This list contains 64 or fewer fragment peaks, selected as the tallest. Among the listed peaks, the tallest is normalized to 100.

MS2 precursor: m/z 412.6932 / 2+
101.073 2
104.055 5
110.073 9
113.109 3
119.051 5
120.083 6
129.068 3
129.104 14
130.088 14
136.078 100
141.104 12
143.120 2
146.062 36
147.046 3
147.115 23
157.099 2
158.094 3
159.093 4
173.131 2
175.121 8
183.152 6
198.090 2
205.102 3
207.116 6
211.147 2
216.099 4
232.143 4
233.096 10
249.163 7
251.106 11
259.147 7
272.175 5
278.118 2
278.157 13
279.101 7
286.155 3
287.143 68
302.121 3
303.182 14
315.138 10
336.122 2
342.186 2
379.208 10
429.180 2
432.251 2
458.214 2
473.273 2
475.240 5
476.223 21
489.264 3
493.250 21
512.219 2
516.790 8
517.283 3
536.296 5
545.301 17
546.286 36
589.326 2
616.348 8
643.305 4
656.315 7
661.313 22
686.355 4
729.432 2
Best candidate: YN(+0.98)GWAGR (confidence 99%)
Molecular formula: C37H49N11O11
Calculated monoisotopic mass: 823.3613 Da
Error: +12.8 ppm
Share of listed intensity explained: 34%
Neutral mass: 823.372 Da
Order not shown by the fragments: none
Peaks accounted for: 136.078 Imm-Y | 546.286 y5 | 661.313 y6 | 303.182 y3 | 251.106 a2 | 175.121 y1 | 279.101 b2 | 159.093 Imm-W | 232.143 y2 | 489.264 y4 | 158.094 y1-NH3 | 286.155 y3-NH3 | 336.122 b3

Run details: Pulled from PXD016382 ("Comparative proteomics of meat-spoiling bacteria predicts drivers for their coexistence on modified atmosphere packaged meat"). Sample details: material: bacterial cells; medium: meat simulation medium; time: exponential growth phase. Protein digestion was performed with trypsin. Tandem mass spectra were obtained on Q Exactive HF-X by means of HCD fragmentation.